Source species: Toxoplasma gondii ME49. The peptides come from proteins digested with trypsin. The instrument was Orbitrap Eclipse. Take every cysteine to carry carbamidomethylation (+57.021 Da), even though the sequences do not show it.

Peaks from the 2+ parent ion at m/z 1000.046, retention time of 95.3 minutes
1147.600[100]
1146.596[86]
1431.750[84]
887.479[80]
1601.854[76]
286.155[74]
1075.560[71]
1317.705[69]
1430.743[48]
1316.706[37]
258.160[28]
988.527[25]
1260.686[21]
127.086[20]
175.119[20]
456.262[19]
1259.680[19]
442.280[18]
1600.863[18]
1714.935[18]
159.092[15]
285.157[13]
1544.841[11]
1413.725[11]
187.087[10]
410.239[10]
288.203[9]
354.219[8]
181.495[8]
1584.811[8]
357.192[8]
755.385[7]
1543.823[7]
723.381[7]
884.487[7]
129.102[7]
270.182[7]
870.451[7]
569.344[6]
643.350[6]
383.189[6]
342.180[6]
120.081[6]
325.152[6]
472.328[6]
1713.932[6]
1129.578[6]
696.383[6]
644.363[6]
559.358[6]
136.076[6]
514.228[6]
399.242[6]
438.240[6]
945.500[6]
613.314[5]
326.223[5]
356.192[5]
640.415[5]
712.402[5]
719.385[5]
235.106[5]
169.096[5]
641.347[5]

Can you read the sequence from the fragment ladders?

The precursor has m/z 1000.046 and charge 2+, which gives a neutral mass of 1998.077 Da.

Reading the y ions from the C-terminus, with water plus a proton (19.018) as the start:
y1 175.119: +156.101 = R
y2 288.203: +113.084 = L/I
y4 472.328: +184.125 = a gap (could be A + L/I, in either order)
y5 559.358: +87.030 = S
y6 719.385: +160.027 = C(+57.02)
y8 887.479: +168.094 = a gap (could be A + P, in either order)
y9 988.527: +101.048 = T
y10 1075.560: +87.033 = S
y11 1146.596: +71.036 = A
y12 1259.680: +113.084 = L/I
y13 1316.706: +57.026 = G
y14 1430.743: +114.037 = N
y15 1543.823: +113.080 = L/I
y16 1600.863: +57.040 = G
y17 1713.932: +113.069 = L/I
Last y -> MH+ (whole peptide): 285.15 = a gap (could be E + R, or V + W, in either order)

The b series goes from the N-terminus, and its starting value is a proton (1.007):
b2 286.155: +285.148 = a gap (could be E + R, or V + W, in either order)
b3 399.242: +113.087 = L/I
b4 456.262: +57.020 = G
b5 569.344: +113.082 = L/I

These singly charged ions give only part of the sequence: [285.148 Da]LGLNGLAST[168.094 Da]CS[184.125 Da]LR. I and L are not distinguished.

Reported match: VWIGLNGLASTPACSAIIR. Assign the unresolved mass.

VW weighs 285.148, for the gap of 285.148.
PA weighs 168.090, for the gap of 168.094.
AI weighs 184.121, for the gap of 184.125.
Calculated mass 1998.072 Da; observed 1998.077 Da.

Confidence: 99%
Fragment ions:
  159.092 imm. W
  169.096 internal PA
  175.119 y1
  258.160 a2
  285.157 internal GLN
  286.155 b2
  288.203 y2
  342.180 internal GLNG
  356.192 internal NGLA
  357.192 internal WIG
  399.242 b3
  456.262 b4
  472.328 y4
  559.358 y5
  569.344 b5
  719.385 y6
  723.381 b7-NH3
  870.451 y8-NH3
  887.479 y8
  988.527 y9
  1075.560 y10
  1129.578 y11-NH3
  1146.596 y11
  1147.600 y11 M+1
  1259.680 y12
  1260.686 y12 M+1
  1316.706 y13
  1413.725 y14-NH3
  1430.743 y14
  1543.823 y15
  1600.863 y16
  1713.932 y17